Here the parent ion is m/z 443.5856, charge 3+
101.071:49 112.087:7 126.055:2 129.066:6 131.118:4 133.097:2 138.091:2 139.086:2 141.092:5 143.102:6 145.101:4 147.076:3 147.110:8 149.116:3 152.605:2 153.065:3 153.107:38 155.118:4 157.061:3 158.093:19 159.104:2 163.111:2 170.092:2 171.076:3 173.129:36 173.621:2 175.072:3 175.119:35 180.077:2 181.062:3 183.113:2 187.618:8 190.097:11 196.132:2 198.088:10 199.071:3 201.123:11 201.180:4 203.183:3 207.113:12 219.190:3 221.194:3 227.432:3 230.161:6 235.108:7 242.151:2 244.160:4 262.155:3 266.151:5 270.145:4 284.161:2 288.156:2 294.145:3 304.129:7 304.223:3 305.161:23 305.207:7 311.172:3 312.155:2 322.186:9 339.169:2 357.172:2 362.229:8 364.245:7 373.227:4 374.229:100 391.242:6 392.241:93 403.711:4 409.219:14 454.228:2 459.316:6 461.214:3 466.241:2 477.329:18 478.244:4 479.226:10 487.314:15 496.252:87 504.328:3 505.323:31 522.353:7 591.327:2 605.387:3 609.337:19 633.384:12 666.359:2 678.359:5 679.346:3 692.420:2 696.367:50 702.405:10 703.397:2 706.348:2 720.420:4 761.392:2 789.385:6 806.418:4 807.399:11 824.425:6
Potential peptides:
1) (itraq8)-SLQSISSFR (confident, 99%)
Formula: C51[13C]7H97N16[15N]O18
Mass error: -4.0 ppm
Intensity explained: 64%
Protein's organism: Capra hircus
Residues the ladder does not order: none
Labelled peaks:
imm Q	101.071
imm R-NH3	112.087
int(SS-CO)	147.076
int(SS-H2O)	157.061
y1-NH3+	158.093
int(SI-CO)	173.129
int(SS)	175.072
y1+	175.119
int(SI-H2O)	183.113
int(SI)	201.123
int(SF-CO)	207.113
int(SF)	235.108
int(LQ)	242.151
int(SIS-H2O)	270.145
int(SIS)	288.156
y2-NH3+	305.161
y2+	322.186
a1+	364.245
b1+	392.241
y7-H2O++	403.711
y3+	409.219
a2+	477.329
y4-H2O+	478.244
y4-NH3+	479.226
b2-H2O+	487.314
y4+	496.252
b2+	505.323
y5-H2O+	591.327
a3+	605.387
y5+	609.337
b3+	633.384
y6-H2O+	678.359
y6-NH3+	679.346
a4+	692.420
y6+	696.367
b4-H2O+	702.405
b4-NH3+	703.397
b4+	720.420
y7-H2O+	806.418
y7-NH3+	807.399
y7+	824.425

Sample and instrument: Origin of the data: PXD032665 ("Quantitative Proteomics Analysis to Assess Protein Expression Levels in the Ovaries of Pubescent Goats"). Taxon: Capra hircus. Sample details: strain: Anhui white goat; material: ovary; itraq mix: prepubertal and pubertal ovaries. Protease: trypsin. Mass spectrometer used: Q Exactive HF.